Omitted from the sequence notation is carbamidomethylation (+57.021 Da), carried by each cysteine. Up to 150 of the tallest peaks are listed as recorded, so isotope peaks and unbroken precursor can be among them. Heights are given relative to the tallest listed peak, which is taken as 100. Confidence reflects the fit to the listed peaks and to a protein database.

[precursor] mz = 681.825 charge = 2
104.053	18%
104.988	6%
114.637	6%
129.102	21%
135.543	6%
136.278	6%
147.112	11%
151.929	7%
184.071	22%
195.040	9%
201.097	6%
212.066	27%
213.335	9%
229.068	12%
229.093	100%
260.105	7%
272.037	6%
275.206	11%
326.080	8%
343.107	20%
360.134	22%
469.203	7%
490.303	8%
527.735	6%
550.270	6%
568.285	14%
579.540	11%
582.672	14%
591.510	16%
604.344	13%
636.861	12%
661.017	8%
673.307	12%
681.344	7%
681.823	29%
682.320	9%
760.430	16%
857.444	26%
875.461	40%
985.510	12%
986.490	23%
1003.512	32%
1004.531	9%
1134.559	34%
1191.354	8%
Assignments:
m/z 147.112: y1 +K
m/z 275.206: y2 +K
m/z 490.303: y4 +NT
m/z 604.344: y5 +N
m/z 760.430: y7 +GV
m/z 875.461: y8 +S(fo)
m/z 1003.512: y9 +Q
m/z 1134.559: y10 +M
m/z 229.093: b2 +NN
m/z 360.134: b3 +M
m/z 129.102: y1-18
m/z 857.444: y8-18
m/z 985.510: y9-18
m/z 986.490: y9-17
m/z 212.066: b2-17
m/z 343.107: b3-17
m/z 201.097: a2
m/z 673.307: p-17(2+)
m/z 681.823: p(2+)
m/z 260.105: int(MQ)
m/z 104.053: imm(M)
m/z 682.320: p(2+) 13C
Best hit: NNMQS(fo)GVNNTKK
Est. probability: 90%
PTMs: formylation on S5
Chemical formula: C53H91N19O21S
Bonds covered: 8 of 11
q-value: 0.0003
Observed mass: 1361.635 Da
Order taken from the database: G6-V7, N9-T10

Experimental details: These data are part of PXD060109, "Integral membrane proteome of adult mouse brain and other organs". This sample is of Mus musculus origin. Sample conditions: genotype: wild type; material: heart; extract: integral membrane fraction (carbonate-extracted); time: adult. Enzyme: trypsin.